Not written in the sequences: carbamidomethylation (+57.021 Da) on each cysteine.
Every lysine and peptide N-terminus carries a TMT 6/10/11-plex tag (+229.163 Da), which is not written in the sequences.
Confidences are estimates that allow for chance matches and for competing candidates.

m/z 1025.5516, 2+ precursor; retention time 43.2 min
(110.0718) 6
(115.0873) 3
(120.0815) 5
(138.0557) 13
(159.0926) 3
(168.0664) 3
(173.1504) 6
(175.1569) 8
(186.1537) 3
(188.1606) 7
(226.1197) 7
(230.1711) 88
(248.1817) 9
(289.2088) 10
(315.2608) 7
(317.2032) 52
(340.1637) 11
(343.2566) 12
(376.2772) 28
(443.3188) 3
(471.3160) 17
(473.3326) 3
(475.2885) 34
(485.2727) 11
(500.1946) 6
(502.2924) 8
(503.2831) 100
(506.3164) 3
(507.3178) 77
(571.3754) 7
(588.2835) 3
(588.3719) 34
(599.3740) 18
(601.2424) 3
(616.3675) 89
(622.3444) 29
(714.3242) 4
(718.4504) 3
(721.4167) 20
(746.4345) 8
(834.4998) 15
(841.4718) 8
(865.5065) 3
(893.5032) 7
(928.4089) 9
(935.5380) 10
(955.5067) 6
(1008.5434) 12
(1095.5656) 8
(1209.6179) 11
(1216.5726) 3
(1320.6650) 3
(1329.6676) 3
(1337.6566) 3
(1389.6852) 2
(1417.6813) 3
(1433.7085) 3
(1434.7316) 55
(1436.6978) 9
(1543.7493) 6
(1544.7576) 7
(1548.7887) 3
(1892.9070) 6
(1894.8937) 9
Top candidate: SWLPQNCTLVDMK
Est. probability: 99%
Modified residues: only the fixed ones
Precursor mass error: +4.6 ppm
Share of listed intensity explained: 76%
Bonds covered: 12 of 12
Organism: Homo sapiens
Order not fixed by the main ion series: none
Peak annotations: [(159.0926, "imm W"), (226.1197, "internal PQ"), (230.1711, "whole tag"), (289.2088, "a1"), (317.2032, "b1"), (340.1637, "internal PQN"), (376.2772, "y1"), (475.2885, "a2"), (485.2727, "b2-H2O"), (500.1946, "internal PQNC"), (503.2831, "b2"), (507.3178, "y2"), (588.3719, "a3"), (601.2424, "internal PQNCT"), (616.3675, "b3"), (622.3444, "y3"), (714.3242, "internal PQNCTL"), (721.4167, "y4"), (834.4998, "y5"), (841.4718, "b5"), (935.5380, "y6"), (955.5067, "b6"), (1095.5656, "y7"), (1209.6179, "y8"), (1320.6650, "y9-NH3"), (1329.6676, "b9"), (1337.6566, "y9"), (1417.6813, "y10-NH3"), (1434.7316, "y10")]

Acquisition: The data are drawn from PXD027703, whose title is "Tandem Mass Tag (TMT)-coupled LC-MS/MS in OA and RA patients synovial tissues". Species: Homo sapiens. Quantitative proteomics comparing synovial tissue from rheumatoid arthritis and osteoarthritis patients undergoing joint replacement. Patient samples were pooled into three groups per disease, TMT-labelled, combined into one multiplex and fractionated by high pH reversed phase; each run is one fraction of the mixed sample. Recorded for this sample: run type: fraction series; material: synovial tissue; mixed groups: rheumatoid arthritis pools and osteoarthritis pools; extract: high pH reversed-phase peptide fraction. Proteins were proteolysed with trypsin. Mass spectrometer: Q Exactive. Fragmentation method: HCD.